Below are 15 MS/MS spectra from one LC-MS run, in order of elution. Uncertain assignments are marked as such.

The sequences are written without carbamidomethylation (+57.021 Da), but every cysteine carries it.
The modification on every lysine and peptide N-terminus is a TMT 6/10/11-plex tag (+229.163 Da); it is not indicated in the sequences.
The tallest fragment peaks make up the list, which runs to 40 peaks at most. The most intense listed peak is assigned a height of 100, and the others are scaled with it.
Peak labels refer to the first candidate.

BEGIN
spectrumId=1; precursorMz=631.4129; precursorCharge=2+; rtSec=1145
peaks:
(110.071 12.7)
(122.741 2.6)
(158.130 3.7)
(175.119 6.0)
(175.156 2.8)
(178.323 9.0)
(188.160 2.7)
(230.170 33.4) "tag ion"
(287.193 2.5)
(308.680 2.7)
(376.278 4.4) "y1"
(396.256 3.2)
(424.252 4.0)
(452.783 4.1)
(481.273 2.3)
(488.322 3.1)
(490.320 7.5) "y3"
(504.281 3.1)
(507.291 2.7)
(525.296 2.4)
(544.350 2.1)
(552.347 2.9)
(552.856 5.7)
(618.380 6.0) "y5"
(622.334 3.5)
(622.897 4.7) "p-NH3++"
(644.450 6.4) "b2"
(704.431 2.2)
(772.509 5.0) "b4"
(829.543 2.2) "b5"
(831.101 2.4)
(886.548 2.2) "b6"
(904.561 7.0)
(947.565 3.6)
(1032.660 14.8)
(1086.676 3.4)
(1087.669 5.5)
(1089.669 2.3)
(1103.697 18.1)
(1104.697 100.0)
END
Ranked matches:
1. KGGAGGK 80%
2. GKGAGGK 10%

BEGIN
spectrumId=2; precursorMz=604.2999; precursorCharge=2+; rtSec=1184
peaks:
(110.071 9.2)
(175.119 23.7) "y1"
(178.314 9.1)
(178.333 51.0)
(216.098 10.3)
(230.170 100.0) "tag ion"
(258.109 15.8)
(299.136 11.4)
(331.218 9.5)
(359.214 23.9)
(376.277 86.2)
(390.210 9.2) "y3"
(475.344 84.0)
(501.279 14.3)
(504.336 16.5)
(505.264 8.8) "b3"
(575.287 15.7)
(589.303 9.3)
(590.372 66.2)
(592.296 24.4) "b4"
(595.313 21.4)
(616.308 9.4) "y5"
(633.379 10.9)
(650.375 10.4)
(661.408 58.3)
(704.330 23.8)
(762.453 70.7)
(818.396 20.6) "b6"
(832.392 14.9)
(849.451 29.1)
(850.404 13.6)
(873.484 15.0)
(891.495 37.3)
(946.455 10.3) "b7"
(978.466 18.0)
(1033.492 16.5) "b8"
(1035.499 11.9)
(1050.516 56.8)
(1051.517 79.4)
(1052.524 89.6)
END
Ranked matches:
1. SGMSPEQSR 90%
PTMs: only the fixed ones
Monoisotopic mass: 1206.5866 Da
Explained intensity: 18%

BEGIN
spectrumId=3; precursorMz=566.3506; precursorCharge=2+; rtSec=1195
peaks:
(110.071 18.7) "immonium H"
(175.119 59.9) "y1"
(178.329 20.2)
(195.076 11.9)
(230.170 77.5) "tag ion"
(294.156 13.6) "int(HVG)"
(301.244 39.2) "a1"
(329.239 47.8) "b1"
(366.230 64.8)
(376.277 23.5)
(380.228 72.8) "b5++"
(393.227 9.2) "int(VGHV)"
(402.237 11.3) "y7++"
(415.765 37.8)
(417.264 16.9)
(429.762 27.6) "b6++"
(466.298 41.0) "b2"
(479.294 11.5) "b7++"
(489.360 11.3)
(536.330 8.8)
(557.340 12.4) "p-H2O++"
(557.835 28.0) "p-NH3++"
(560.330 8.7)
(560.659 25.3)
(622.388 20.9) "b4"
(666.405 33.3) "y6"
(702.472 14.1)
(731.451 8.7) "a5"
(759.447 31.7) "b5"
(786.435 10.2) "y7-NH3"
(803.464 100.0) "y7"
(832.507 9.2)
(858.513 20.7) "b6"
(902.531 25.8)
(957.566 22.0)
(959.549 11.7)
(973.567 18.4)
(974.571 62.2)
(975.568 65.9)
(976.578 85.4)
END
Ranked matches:
1. VHVGHVVR 99%
PTMs: only the fixed ones
Monoisotopic mass: 1130.6876 Da
Explained intensity: 56%

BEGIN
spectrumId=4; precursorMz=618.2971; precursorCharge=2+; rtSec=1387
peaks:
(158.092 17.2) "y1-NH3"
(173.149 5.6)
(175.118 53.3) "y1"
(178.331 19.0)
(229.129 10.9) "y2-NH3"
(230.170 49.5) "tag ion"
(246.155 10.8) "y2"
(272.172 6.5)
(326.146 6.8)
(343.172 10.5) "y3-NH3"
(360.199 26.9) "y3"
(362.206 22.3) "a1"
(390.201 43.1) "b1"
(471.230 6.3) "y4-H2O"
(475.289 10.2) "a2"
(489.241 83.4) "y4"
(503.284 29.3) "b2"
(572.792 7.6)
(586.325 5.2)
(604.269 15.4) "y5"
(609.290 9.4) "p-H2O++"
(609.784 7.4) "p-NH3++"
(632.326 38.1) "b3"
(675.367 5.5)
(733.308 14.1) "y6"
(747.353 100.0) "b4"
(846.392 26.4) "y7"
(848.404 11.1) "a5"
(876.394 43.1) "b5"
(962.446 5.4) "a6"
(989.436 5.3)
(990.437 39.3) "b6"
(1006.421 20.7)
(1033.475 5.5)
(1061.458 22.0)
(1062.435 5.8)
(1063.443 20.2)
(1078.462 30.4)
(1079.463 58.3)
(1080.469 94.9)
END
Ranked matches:
1. CLEDENAR 99%
PTMs: only the fixed ones
Monoisotopic mass: 1234.5815 Da
Explained intensity: 68%

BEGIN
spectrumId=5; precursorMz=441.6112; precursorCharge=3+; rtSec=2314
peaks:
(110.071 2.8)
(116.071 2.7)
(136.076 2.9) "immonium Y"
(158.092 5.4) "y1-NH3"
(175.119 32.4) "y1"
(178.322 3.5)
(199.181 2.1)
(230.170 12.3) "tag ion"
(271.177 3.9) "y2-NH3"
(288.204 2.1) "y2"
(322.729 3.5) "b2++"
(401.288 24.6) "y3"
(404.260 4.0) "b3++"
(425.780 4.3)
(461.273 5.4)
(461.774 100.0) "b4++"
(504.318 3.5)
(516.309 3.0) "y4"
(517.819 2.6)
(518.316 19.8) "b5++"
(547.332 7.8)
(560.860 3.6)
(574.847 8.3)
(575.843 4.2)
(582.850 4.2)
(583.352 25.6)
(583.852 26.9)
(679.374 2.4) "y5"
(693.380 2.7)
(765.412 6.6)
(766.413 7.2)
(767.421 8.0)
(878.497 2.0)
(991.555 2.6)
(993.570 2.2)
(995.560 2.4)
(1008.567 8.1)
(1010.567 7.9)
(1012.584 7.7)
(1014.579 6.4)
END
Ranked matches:
1. GKYDLLR 99%
PTMs: only the fixed ones
Monoisotopic mass: 1321.8124 Da
Explained intensity: 56%

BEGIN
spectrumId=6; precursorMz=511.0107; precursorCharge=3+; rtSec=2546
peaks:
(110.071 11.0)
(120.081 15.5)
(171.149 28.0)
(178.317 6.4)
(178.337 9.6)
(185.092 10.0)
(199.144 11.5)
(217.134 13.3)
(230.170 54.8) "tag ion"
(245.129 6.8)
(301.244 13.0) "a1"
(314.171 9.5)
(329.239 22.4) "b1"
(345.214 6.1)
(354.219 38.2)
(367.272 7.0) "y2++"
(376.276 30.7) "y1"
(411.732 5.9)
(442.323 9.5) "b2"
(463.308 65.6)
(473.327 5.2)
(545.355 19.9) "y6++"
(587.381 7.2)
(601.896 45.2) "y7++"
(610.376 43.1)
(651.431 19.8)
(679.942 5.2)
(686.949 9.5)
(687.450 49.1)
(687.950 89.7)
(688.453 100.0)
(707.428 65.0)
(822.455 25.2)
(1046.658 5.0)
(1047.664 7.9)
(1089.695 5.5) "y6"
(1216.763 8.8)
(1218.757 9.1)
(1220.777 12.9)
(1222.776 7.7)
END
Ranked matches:
1. VIGGLEKK 98%
PTMs: only the fixed ones
Monoisotopic mass: 1530.0113 Da
Explained intensity: 23%

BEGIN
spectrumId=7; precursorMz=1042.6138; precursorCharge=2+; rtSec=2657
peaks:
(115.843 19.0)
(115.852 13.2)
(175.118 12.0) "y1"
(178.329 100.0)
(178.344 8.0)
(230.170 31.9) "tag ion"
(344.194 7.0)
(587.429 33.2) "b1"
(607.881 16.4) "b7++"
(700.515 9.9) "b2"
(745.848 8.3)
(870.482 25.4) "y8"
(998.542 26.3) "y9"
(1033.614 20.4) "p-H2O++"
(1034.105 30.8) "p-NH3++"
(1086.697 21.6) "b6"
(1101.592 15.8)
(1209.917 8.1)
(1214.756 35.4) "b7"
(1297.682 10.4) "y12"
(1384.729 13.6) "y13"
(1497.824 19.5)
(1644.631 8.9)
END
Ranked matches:
1. KLSGLEQPQGALQTR 90%
PTMs: only the fixed ones
Monoisotopic mass: 2083.2155 Da
Explained intensity: 58%

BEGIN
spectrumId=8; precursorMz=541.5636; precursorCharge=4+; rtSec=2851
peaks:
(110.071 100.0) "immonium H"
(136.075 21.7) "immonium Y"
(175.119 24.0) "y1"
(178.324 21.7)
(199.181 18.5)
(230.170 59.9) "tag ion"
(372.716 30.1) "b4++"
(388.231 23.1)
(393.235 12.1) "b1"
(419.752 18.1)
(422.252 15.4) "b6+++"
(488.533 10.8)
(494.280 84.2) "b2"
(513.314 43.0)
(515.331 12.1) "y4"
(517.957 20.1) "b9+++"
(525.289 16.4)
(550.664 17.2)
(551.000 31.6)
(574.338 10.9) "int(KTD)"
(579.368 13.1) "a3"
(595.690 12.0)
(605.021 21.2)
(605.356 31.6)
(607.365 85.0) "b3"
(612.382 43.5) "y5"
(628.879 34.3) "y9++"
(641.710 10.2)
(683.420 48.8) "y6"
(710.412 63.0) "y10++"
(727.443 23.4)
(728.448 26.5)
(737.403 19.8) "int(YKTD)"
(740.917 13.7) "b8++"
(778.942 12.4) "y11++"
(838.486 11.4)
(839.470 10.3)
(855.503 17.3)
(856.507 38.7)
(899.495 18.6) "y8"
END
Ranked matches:
1. YTLHYKTDAPLNIR 99%
PTMs: only the fixed ones
Monoisotopic mass: 2162.2254 Da
Explained intensity: 65%

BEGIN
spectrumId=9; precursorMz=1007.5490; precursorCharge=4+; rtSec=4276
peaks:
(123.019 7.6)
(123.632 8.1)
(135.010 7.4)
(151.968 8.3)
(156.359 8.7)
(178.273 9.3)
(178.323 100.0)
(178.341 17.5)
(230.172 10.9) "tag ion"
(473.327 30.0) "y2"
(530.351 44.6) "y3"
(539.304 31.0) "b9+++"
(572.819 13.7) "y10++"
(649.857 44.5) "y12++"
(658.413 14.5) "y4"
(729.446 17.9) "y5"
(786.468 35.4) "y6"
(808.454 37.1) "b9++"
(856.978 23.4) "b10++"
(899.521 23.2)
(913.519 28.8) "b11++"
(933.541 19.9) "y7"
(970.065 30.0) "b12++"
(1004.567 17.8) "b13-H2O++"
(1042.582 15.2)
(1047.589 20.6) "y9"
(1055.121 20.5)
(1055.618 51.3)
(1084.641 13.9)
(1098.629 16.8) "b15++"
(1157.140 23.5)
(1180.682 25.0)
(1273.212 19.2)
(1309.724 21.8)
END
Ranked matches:
1. RKELEQVCNPIISGLYQGAGGPGPGGFGAQGPK 90%
PTMs: only the fixed ones
Monoisotopic mass: 4026.1718 Da
Explained intensity: 53%

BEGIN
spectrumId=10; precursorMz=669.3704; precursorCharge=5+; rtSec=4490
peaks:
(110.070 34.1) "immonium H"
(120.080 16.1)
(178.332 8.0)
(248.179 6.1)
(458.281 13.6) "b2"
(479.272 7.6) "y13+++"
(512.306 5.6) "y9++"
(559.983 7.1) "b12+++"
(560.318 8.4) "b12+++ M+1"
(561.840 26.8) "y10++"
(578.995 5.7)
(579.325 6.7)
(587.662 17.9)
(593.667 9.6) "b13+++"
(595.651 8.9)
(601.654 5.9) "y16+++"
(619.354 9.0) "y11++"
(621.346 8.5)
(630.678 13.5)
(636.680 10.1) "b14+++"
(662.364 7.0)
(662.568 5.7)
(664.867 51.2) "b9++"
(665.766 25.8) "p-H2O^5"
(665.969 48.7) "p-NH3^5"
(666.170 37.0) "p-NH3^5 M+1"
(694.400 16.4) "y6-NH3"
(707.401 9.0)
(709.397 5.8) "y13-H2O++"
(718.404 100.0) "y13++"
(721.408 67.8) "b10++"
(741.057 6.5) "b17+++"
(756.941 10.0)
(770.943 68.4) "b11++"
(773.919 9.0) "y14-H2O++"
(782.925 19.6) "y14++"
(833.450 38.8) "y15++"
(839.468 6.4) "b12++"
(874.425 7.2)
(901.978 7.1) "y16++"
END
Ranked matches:
1. LDLERETIELVHTEPTDVAQLPSRVPR 90%
PTMs: only the fixed ones
Monoisotopic mass: 3341.8146 Da
Explained intensity: 83%

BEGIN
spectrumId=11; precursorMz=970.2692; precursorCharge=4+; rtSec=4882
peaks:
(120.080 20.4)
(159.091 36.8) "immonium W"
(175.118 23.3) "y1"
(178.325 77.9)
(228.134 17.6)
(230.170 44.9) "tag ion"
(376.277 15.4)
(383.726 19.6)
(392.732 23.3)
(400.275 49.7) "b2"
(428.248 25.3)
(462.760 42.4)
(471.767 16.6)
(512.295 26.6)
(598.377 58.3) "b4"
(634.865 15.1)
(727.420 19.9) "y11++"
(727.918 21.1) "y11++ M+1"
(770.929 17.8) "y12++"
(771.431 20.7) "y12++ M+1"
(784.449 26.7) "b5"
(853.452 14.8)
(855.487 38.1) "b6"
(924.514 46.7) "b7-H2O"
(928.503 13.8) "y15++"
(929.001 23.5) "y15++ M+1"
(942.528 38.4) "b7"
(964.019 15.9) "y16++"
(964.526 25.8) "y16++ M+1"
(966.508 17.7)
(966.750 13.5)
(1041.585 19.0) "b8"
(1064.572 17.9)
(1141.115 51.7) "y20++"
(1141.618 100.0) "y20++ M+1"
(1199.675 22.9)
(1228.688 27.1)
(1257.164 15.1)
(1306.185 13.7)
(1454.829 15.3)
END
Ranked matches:
1. AVPTWASVQVVDDPGSLASVESPGTPKETPIER 90%
PTMs: only the fixed ones
Monoisotopic mass: 3877.0515 Da
Explained intensity: 60%

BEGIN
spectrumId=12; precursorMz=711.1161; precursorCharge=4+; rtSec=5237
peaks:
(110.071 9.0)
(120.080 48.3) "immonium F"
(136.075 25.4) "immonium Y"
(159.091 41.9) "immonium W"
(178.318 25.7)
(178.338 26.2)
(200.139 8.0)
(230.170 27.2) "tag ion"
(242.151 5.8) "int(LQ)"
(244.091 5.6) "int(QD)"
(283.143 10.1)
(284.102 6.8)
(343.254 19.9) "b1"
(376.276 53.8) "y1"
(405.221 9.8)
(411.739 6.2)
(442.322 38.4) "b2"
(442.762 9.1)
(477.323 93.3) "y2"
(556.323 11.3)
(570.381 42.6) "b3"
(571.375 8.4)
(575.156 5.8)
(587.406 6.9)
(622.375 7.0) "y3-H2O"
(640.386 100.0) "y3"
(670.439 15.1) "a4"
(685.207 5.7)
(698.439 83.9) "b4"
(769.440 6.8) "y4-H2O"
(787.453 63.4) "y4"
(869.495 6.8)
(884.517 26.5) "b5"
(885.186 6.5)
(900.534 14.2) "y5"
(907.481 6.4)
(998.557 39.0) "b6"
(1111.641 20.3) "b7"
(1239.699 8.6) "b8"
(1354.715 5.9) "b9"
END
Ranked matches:
1. IVQQWNLQDNDDDQLFYTK 99%
PTMs: only the fixed ones
Monoisotopic mass: 2840.4387 Da
Explained intensity: 82%

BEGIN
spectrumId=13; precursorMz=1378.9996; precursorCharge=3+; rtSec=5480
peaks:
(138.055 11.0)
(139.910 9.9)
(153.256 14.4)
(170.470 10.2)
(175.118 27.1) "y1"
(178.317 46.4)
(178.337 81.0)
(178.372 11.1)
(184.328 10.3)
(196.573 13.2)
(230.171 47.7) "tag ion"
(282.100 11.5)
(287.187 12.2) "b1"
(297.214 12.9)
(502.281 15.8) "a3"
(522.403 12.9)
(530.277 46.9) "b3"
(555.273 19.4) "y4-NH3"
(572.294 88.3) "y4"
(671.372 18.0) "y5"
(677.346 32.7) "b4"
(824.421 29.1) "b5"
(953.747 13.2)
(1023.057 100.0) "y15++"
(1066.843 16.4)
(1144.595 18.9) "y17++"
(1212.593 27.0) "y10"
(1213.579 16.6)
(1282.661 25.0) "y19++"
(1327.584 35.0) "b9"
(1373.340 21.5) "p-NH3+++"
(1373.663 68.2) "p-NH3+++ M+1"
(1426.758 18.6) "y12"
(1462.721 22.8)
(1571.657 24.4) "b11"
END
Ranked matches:
1. GNEFFCEVDEDYIQDKFNLTGLNEQVPHYR 90%
PTMs: only the fixed ones
Monoisotopic mass: 4133.9835 Da
Explained intensity: 68%

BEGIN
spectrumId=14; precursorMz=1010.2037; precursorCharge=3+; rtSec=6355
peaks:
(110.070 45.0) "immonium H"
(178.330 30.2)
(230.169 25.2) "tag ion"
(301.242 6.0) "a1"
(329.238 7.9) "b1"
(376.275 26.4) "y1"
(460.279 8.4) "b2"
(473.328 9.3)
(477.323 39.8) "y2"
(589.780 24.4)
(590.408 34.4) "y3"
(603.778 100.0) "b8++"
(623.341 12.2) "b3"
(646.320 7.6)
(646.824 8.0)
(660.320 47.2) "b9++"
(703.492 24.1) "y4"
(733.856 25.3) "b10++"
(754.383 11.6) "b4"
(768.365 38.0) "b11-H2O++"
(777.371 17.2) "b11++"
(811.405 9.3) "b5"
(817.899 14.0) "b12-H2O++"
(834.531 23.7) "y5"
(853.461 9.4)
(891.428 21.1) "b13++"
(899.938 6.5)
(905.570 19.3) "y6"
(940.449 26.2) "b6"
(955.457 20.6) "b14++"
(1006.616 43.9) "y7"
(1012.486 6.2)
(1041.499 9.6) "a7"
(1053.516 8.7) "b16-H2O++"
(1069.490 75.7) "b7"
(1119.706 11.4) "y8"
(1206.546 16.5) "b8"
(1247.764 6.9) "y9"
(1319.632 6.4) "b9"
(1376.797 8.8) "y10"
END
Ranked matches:
1. VMYMGEEHLFSVEQITAMLLTK 99%
PTMs: only the fixed ones
Monoisotopic mass: 3027.5889 Da
Explained intensity: 89%

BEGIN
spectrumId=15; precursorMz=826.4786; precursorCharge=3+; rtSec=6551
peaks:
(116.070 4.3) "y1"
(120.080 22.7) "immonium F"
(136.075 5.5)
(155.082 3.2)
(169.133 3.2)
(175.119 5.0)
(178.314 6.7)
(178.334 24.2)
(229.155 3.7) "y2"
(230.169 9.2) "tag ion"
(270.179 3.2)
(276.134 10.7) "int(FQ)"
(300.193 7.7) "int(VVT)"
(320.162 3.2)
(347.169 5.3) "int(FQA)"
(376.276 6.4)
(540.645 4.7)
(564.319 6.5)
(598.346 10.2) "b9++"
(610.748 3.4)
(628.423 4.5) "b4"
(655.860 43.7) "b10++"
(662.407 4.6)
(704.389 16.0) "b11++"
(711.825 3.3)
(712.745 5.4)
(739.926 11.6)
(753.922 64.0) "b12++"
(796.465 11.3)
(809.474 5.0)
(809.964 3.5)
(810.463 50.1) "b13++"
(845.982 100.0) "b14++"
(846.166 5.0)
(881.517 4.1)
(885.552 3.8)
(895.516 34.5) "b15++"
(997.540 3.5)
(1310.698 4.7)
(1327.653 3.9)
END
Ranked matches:
1. SVLVVTTHEDPVIAVFQALLP 99%
PTMs: only the fixed ones
Monoisotopic mass: 2476.4144 Da
Explained intensity: 73%

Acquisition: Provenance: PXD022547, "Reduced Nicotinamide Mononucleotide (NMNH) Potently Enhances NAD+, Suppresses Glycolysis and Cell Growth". The sample was sourced from Homo sapiens. Experimental condition: material: cultured cells. The digestion used trypsin. Instrument: Orbitrap Fusion Lumos; fragmentation: HCD.